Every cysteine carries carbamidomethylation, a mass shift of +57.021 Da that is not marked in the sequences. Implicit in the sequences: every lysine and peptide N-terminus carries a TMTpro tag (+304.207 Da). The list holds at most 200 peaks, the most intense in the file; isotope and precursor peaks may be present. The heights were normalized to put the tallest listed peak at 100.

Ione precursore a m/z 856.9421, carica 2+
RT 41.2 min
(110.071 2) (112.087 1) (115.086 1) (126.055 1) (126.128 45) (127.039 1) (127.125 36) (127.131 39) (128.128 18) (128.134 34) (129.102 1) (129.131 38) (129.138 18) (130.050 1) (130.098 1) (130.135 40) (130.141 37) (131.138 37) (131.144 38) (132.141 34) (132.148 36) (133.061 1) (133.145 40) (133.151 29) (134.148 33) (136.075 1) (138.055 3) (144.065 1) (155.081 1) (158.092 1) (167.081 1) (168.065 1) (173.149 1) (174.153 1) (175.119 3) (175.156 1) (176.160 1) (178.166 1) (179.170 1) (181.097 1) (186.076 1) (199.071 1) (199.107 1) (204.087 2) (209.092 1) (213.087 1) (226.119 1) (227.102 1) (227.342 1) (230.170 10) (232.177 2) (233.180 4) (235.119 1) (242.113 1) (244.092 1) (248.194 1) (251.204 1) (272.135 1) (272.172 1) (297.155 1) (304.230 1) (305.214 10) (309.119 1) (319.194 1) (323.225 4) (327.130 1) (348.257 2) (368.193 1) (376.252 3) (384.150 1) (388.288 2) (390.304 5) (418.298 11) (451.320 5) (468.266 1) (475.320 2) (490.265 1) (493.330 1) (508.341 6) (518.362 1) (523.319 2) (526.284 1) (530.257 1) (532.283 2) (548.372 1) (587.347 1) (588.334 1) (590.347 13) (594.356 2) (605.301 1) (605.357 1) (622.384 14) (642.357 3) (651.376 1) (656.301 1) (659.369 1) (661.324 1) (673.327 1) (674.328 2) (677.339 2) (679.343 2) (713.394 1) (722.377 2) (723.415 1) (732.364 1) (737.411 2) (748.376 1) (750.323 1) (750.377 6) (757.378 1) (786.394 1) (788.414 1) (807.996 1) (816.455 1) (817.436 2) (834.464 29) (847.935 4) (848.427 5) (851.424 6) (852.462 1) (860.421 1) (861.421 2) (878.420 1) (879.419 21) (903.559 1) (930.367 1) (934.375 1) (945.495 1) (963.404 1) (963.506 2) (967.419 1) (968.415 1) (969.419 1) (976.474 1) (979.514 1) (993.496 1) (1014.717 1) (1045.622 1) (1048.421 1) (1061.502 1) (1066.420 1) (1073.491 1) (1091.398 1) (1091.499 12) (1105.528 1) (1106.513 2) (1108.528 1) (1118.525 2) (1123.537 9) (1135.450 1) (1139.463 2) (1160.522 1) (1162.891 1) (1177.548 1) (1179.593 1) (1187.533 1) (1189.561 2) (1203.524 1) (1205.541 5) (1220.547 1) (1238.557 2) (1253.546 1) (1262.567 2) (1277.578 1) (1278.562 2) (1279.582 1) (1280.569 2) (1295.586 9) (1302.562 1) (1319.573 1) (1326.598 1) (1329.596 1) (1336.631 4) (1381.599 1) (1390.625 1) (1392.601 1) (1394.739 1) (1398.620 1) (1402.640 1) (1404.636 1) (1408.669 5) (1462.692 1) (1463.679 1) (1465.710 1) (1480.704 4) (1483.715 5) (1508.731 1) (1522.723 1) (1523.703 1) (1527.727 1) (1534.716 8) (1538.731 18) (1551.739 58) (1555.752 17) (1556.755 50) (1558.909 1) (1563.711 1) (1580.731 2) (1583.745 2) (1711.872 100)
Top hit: LGDCEPDNGK - 0.99
Modified residues: only the fixed ones; Calculated monoisotopic mass: 1711.8696 Da; Error: +0.0 ppm; Cleavages seen: 9 of 9; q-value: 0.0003; From protein: Thrombospondin type-1 domain-containing protein 7A (Thsd7a, F1MA97); Residues: 570-579; Taxon: Rattus norvegicus; Neutral mass: 1711.870 Da; Order not shown by the fragments: none
Annotated peaks:
126.128 reporter
133.145 reporter
130.135 reporter
127.131 reporter
129.131 reporter
131.144 reporter
130.141 reporter
131.138 reporter
132.148 reporter
127.125 reporter
128.134 reporter
132.141 reporter
134.148 reporter
133.151 reporter
834.464 y5
879.419 b5
128.128 reporter
129.138 reporter
622.384 y3
590.347 b3
1091.499 b7
418.298 b1
305.214 intact tag
1295.586 y9
1123.537 y7
508.341 y2
851.424 a5
750.377 b4
848.427 p-NH3++
1205.541 b8
451.320 y1
390.304 a1
847.935 p-H2O++
963.506 y6
1262.567 b9
475.320 b2
1106.513 y7-NH3
1278.562 y9-NH3
817.436 y5-NH3
1238.557 y8
737.411 y4
945.495 y6-H2O
605.357 y3-NH3
1177.548 a8
816.455 y5-H2O
327.130 internal PDN
1277.578 y9-H2O
976.474 b6
732.364 b4-H2O
1187.533 b8-H2O
1105.528 y7-H2O
1220.547 y8-H2O
1073.491 b7-H2O
384.150 internal PDNG

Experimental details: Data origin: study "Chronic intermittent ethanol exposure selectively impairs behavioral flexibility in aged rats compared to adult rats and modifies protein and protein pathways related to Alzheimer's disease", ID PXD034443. Material from Rattus norvegicus was analysed. Sample conditions: material: hippocampus; time: young adult (8 weeks old at start); tmt mix: ethanol gavage and water gavage rats; fraction: 18. The digestion used trypsin. Note that the instrument was Q Exactive HF.